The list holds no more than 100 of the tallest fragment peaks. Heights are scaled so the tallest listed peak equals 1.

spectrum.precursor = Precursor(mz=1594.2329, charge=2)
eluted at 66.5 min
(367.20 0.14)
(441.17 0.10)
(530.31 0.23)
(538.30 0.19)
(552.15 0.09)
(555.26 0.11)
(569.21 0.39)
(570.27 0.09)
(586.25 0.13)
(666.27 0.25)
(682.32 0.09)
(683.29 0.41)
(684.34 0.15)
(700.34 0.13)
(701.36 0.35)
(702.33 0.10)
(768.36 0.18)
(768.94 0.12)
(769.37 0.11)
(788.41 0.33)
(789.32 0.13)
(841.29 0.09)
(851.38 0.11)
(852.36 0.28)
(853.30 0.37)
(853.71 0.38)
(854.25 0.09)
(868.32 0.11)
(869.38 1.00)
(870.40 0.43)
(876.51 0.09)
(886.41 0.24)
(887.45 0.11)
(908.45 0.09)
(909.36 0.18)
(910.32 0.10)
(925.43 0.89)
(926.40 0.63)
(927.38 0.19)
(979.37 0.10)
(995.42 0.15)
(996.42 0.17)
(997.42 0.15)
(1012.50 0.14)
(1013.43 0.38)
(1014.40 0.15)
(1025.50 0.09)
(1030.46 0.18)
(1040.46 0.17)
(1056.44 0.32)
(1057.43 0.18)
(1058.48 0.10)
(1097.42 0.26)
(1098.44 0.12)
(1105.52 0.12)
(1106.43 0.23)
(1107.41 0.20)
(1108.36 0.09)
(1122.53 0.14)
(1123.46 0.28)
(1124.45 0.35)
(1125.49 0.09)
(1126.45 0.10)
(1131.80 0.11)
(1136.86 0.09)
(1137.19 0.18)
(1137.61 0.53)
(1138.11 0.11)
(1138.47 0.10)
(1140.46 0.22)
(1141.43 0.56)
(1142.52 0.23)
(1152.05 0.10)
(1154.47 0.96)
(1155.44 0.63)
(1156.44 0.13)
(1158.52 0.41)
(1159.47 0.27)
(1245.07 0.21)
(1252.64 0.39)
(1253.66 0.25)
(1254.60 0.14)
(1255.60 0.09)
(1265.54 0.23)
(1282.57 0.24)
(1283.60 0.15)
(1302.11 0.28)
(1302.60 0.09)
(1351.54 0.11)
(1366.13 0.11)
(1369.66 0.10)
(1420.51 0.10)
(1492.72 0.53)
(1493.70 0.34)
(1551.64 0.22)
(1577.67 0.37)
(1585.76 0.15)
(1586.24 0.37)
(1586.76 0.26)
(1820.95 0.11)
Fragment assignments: {"869.38": "b7-NH3", "1154.47": "y11", "925.43": "y8", "926.40": "y8 M+1", "1155.44": "y11 M+1", "1141.43": "b10-NH3", "1492.72": "y14", "870.40": "b7-NH3 M+1", "683.29": "y6-H2O or b6-NH3", "1158.52": "b10", "569.21": "b5-NH3", "1013.43": "b9-NH3", "701.36": "y6", "1493.70": "y14 M+1", "788.41": "y7", "1159.47": "b10 M+1", "1097.42": "y10", "886.41": "b7", "1282.57": "y12", "1142.52": "b10-NH3 M+1", "1265.54": "y12-NH3", "530.31": "y4", "1140.46": "b10-H2O", "1030.46": "b9", "1040.46": "y9", "1014.40": "b9-NH3 M+1", "1283.60": "y12 M+1", "1012.50": "b9-H2O", "367.20": "y3", "789.32": "y7 M+1", "700.34": "b6", "586.25": "b5", "1098.44": "y10 M+1", "1351.54": "b12-NH3", "868.32": "b7-H2O", "887.45": "b7 M+1", "702.33": "y6 M+1", "441.17": "b4-NH3", "682.32": "b6-H2O", "908.45": "y8-NH3", "1255.60": "b11", "570.27": "b5-NH3 M+1"}
Call: QTNNQNWGSQPIAQQPLQGGDHSGNYGYK - near certain, 99%
Formula: C136H199N43O47 | Theoretical neutral mass: 3186.4504 Da | Precursor error: +0.3 ppm | Explained intensity: 54% | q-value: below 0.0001 | Source protein: Heterogeneous nuclear ribonucleoprotein Q (SYNCRIP, O60506) | Species: Homo sapiens

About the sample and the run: The sample originates from Homo sapiens. Digest: trypsin. The instrument was Orbitrap Fusion Lumos, and the fragmentation method was HCD. The fragment scans are low resolution (about ±0.5 m/z).